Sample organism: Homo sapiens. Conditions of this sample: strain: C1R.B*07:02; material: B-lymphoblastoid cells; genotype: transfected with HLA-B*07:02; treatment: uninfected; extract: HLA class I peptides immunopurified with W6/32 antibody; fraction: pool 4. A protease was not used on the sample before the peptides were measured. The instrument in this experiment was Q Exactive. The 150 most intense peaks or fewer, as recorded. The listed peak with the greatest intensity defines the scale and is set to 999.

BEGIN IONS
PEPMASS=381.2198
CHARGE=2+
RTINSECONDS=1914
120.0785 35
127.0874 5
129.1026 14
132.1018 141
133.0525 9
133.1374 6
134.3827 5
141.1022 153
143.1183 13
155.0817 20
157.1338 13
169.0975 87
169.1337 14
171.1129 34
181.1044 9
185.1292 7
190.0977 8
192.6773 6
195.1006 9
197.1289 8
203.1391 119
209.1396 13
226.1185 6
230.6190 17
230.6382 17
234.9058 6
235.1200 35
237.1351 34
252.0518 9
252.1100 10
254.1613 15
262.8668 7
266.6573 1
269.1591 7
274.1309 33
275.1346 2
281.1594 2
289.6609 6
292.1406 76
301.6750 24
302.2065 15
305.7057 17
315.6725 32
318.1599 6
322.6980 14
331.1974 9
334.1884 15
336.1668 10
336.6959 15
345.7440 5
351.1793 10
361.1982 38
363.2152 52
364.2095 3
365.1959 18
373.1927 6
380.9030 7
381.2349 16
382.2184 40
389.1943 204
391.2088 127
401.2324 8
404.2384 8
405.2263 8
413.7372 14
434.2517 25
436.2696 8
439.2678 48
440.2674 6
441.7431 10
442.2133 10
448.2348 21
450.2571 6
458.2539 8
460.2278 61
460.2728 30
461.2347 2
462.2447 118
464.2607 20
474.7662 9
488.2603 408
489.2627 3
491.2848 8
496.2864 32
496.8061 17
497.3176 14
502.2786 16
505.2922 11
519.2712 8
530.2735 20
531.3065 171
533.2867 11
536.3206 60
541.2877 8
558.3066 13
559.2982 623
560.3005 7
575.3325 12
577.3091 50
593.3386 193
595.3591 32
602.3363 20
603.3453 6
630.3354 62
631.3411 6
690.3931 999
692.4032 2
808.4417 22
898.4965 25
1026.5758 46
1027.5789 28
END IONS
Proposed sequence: APGPHVAL
P(correct): 99%
Calculated monoisotopic mass: 760.4232 Da
Mass error: +2.5 ppm
Backbone bonds with an ion: 7 of 7
Protein's organism: Homo sapiens
Neutral mass: 760.425 Da
Order not shown by the fragments: none
Assignments: 127.0874 (internal PG-CO), 132.1018 (y1), 141.1022 (a2), 143.1183 (internal VA-CO), 155.0817 (internal PG), 169.0975 (b2), 171.1129 (internal VA), 185.1292 (y2-H2O), 203.1391 (y2), 209.1396 (internal HV-CO), 226.1185 (b3), 230.6190 (b5++), 235.1200 (internal PH), 237.1351 (internal HV), 292.1406 (internal GPH), 302.2065 (y3), 315.6725 (b7++), 334.1884 (internal PHV), 389.1943 (internal PGPH), 391.2088 (internal GPHV), 405.2263 (internal PHVA), 439.2678 (y4), 440.2674 (y4 M+1), 442.2133 (b5-H2O), 460.2278 (b5), 461.2347 (b5 M+1), 488.2603 (internal PGPHV), 489.2627 (internal PGPHV M+1), 531.3065 (a6), 536.3206 (y5), 541.2877 (b6-H2O), 559.2982 (b6), 560.3005 (b6 M+1), 593.3386 (y6), 602.3363 (a7), 603.3453 (a7 M+1), 630.3354 (b7), 631.3411 (b7 M+1), 690.3931 (y7)